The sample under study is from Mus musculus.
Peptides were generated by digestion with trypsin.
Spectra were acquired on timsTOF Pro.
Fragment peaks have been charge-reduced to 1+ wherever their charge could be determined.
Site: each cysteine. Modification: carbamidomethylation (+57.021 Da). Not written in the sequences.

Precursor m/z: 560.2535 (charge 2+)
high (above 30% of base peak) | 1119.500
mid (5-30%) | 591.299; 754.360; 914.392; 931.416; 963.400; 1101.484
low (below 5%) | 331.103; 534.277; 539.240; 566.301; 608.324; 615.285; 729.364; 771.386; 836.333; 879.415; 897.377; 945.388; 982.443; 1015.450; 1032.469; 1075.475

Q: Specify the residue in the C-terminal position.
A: R, arginine.

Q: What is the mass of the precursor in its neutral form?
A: Neutral mass: 1118.492 Da; formula: (m/z − 1.00728) × 2.

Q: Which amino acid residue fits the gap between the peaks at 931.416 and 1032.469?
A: The gap amounts to 101.053; the matching residue is threonine (T) at residue mass 101.048.

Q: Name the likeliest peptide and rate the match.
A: STCYGGYRR [confident]

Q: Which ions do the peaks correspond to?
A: b3-H2O = 331.103, y4-NH3 = 534.277, y5-NH3 = 591.299, y5 = 608.324, y6-NH3 = 754.360, y6 = 771.386, y7-NH3 = 914.392, y7 = 931.416, b8 = 945.388, y8 = 1032.469, prec = 1119.500

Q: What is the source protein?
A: Fibrillin-1 (Fbn1, Q61554), residues 661 to 669.